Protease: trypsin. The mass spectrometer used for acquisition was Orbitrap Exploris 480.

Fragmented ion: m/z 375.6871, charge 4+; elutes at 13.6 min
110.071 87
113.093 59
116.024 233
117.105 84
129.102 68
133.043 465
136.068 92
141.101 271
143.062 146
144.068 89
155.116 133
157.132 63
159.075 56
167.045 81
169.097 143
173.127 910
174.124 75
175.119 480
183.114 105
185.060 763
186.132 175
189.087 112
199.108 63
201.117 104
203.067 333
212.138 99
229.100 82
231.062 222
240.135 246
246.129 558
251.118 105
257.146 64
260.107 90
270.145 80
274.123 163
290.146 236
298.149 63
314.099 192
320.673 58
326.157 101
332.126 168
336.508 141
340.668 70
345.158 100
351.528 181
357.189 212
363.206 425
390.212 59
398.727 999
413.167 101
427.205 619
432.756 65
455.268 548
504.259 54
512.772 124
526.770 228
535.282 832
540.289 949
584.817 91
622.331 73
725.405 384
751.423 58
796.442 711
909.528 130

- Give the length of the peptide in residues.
  Residue count: 12.

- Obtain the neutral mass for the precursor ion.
  1498.719 Da, obtained as 4 × (m/z − 1.00728).

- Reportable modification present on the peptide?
  Yes. Reportable: carbamidomethylation on C5 and carbamidomethylation on K8.

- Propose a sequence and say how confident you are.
  DDTVC[Carbamidomethyl]LAK[Carbamidomethyl]LHDR
Est. probability: 90%

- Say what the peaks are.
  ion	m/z
immonium H	110.071
immonium C(cam)	133.043
y(1)	175.119
a(2)	203.067
b(2)	231.062
int C[Carbamidomethyl]L-CO	246.129
int VC[Carbamidomethyl]	260.107
int C[Carbamidomethyl]L	274.123
y(2)	290.146
b(3)-H2O	314.099
int C[Carbamidomethyl]LA	345.158
y(8)^3+	357.189
y(5)^2+	363.206
y(9)^3+	390.212
y(6)^2+	398.727
b(4)-H2O	413.167
y(3)	427.205
y(7)^2+	455.268
y(8)-NH3^2+	526.770
y(8)^2+	535.282
y(4)	540.289
y(9)^2+	584.817
y(5)	725.405
y(6)	796.442
y(7)	909.528

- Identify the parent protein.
  Serotransferrin (TF, P02787), residues 652 to 663.

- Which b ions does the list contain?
  b2.

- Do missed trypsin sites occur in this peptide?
  Zero.